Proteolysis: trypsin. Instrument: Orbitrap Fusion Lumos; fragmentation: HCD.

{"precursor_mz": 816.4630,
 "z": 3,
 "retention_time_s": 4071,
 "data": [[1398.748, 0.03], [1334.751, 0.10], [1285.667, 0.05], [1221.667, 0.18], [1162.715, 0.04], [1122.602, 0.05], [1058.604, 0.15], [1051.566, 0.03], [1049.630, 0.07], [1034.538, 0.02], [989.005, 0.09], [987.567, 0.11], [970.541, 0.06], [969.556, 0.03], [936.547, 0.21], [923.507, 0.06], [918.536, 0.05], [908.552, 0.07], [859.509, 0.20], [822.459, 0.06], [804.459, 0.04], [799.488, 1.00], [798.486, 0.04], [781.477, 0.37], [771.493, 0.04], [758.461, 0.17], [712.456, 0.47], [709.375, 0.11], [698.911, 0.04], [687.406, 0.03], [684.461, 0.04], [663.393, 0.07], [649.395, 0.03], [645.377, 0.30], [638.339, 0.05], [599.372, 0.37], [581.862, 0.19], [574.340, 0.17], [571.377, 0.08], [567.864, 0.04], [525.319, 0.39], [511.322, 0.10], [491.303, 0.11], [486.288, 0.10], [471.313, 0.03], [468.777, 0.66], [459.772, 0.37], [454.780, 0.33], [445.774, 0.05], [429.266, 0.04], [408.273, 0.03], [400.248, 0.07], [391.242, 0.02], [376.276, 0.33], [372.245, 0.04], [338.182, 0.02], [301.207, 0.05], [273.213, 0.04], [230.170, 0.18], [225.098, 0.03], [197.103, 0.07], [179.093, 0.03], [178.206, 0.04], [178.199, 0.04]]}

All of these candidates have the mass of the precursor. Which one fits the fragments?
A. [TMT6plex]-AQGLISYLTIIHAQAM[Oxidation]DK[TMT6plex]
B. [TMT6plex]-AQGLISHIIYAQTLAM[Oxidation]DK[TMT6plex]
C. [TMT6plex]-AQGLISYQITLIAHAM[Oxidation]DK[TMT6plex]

[TMT6plex]-AQGLISHIIYAQTLAM[Oxidation]DK[TMT6plex], labeled B.

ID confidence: very strong, 99%
Assignments: 799.488 b6, 468.777 b7^2, 712.456 b5, 525.319 b8^2, 781.477 b6-18, 459.772 b7-18^2, 599.372 b4, 376.276 y1, 645.377 y4-64, 936.547 b7, 859.509 y6-64, 581.862 b9^2, 230.170 whole tag, 1221.667 y9-64, 574.340 y3-64, 758.461 y5-64, 1058.604 y8-64, 491.303 y2, 709.375 y4, 987.567 y7-64, 1334.751 y10-64, 486.288 b3, 571.377 a4, 663.393 b10^2, 197.103 internal SH-28, 1049.630 b8, 908.552 a7, 822.459 y5, 923.507 y6, 638.339 y3, 1122.602 y8, 918.536 b7-18, 301.207 b1, 1285.667 y9, 698.911 b11^2, 1162.715 b9, 684.461 a5, 429.266 b2, 273.213 a1, 771.493 a6, 225.098 internal SH, 1051.566 y7, 1398.748 y10, 338.182 internal ISH, 1034.538 y7-17